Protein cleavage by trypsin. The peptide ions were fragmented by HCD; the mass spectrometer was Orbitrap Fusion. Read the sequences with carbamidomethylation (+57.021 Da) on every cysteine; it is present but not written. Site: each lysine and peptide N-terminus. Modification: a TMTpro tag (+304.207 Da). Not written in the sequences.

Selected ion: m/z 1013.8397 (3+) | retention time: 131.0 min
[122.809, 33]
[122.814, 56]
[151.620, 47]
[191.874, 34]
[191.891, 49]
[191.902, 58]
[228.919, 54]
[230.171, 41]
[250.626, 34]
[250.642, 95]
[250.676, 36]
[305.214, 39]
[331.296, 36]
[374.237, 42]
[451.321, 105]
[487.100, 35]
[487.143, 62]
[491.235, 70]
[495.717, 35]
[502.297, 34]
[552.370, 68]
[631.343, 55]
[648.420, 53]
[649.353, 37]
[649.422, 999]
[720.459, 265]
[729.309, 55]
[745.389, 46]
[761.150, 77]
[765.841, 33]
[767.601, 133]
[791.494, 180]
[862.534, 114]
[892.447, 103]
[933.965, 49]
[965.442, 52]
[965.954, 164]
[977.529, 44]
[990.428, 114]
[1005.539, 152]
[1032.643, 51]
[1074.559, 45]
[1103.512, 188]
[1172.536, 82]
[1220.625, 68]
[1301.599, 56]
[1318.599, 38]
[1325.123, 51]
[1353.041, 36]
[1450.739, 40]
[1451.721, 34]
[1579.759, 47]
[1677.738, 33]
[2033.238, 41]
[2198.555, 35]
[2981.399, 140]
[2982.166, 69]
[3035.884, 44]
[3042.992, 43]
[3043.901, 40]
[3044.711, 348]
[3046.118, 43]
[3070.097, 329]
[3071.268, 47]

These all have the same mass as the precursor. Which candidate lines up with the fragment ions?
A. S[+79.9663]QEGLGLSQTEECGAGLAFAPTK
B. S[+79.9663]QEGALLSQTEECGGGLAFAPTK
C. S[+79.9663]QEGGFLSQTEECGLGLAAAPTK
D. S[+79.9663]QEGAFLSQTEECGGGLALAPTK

C, that is, S[+79.9663]QEGGFLSQTEECGLGLAAAPTK. Ion matches (b and y): 6 for A, 6 for B, 13 for C and 6 for D.

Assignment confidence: 0.99
Marked peaks: 649.422 y3, 720.459 y4, 1103.512 b7, 791.494 y5, 1005.539 b7-H3PO4, 990.428 b6, 862.534 y6, 451.321 y1, 892.447 b6-H3PO4, 1172.536 b8-H2O, 1220.625 y21^2, 552.370 y2, 729.309 b3, 631.343 b3-H3PO4, 1032.643 y8, 1579.759 b12-H3PO4, 745.389 b5-H3PO4, 305.214 whole tag, 1318.599 b9, 502.297 b2-H3PO4, 1677.738 b12